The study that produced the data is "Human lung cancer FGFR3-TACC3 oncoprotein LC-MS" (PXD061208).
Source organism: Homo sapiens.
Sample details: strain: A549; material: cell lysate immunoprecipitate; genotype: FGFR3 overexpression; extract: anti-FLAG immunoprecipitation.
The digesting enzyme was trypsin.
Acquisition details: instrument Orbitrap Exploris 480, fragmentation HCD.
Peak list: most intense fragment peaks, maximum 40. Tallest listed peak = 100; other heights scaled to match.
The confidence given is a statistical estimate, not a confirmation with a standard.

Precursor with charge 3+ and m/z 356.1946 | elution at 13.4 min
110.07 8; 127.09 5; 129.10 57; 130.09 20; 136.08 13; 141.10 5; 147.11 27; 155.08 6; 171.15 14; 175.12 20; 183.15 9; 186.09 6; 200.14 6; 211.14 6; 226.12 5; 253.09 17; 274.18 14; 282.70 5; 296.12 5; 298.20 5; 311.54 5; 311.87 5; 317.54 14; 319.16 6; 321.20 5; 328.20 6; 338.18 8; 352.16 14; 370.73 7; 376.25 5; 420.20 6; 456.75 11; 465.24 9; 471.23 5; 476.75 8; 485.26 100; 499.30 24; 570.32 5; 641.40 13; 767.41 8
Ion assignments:
y1: 175.12
y5: 499.30
y6^2+: 328.20
y8^2+: 456.75
y9^2+: 485.26
b2: 155.08
y7-NH3: 767.41
y9-NH3^2+: 476.75
a2: 127.09
internal-GQER: 471.23
Proposed sequence: PGQERPGVAR 99%
Modifications: none; Molecular formula: C44H75N17O14; Calculated monoisotopic mass: 1065.5679 Da; Matched intensity: 37%; Cleavages seen: 5 of 9; Species: Homo sapiens; Neutral mass: 1065.562 Da; Order not fixed by the main ion series: Q3-E4, P6-A9